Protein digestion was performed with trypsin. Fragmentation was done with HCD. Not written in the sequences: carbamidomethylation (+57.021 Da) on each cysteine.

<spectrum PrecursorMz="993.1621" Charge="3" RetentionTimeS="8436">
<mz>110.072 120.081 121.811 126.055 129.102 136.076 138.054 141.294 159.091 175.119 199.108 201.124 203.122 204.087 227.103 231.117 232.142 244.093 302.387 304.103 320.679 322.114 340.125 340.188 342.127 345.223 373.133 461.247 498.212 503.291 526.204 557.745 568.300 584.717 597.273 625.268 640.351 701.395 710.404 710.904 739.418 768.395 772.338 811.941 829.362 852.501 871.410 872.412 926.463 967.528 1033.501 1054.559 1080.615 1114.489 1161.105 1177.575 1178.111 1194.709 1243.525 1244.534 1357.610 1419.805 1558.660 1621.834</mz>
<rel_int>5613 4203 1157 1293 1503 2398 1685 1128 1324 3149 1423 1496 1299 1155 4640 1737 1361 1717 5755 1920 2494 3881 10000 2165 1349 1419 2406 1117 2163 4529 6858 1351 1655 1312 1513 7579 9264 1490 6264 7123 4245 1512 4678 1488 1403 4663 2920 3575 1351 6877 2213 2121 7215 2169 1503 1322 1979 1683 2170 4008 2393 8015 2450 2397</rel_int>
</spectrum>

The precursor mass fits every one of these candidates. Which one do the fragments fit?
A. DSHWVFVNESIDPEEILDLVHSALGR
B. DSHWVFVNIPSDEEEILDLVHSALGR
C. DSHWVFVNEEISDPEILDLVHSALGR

Answer: C

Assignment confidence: 99%
Fragment annotation:
175.119 → y1
232.142 → y2
345.223 → y3
503.291 → y5
640.351 → y6
320.679 → y6^2+
739.418 → y7
852.501 → y8
967.528 → y9
1080.615 → y10
1419.805 → y13
710.404 → y13^2+
1621.834 → y15
340.125 → b3
526.204 → b4
625.268 → b5
772.338 → b6
871.410 → b7
1114.489 → b9
557.745 → b9^2+
1243.525 → b10
1558.660 → b13
701.395 → y13-H2O^2+
322.114 → b3-H2O
498.212 → a4
597.273 → a5
199.108 → internal-PE-CO
201.124 → internal-IS
227.103 → internal-PE
244.093 → internal-NE
340.188 → internal-PEI
342.127 → internal-DPE
373.133 → internal-NEE
568.300 → internal-PEILD
110.072 → imm. H
120.081 → imm. F
159.091 → imm. W
710.904 → y13^2+ isotope